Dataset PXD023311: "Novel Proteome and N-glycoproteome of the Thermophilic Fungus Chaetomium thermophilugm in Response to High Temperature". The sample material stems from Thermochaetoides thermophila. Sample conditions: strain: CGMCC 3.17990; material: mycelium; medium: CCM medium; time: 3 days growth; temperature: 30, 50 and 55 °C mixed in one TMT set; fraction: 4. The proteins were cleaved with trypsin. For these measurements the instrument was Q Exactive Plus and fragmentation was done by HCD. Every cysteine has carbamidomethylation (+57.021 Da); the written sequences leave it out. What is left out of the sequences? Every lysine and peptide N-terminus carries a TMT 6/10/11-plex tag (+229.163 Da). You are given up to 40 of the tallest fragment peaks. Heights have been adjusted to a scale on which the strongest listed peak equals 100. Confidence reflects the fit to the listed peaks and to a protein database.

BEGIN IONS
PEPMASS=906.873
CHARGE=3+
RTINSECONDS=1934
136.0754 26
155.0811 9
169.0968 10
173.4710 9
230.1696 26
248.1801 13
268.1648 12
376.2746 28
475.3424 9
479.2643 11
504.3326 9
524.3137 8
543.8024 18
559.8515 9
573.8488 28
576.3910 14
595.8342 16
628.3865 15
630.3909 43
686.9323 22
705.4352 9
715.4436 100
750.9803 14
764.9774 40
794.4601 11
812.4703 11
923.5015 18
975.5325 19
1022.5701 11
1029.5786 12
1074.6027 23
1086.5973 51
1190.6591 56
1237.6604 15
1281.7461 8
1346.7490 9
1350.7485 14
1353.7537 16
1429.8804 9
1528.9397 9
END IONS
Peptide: EFKPSVLIGVPAVW(+31.99)ETVK
How sure: 90%
Molecular formula: C120[13C]12H211N24[15N]3O33 | Matched intensity: 60% | Backbone bonds with an ion: 12 of 17 | Species: Chaetomium thermophilum | Neutral mass: 2717.597 Da | Stretches of unproven order: E1-S5, P11-A12
Explained peaks: y1 at 376.2746, y2 at 475.3424, y3 at 576.3910, y4 at 705.4352, y5 at 923.5015, y6 at 1022.5701, y8 at 1190.6591, y8^2 at 595.8342, y10 at 1346.7490, b5^2 at 524.3137, b6^2 at 573.8488, b7^2 at 630.3909, b8^2 at 686.9323, b9 at 1429.8804, b9^2 at 715.4436, b10 at 1528.9397, b10^2 at 764.9774, PA internal at 169.0968, VPA internal at 268.1648, cleaved tag at 230.1696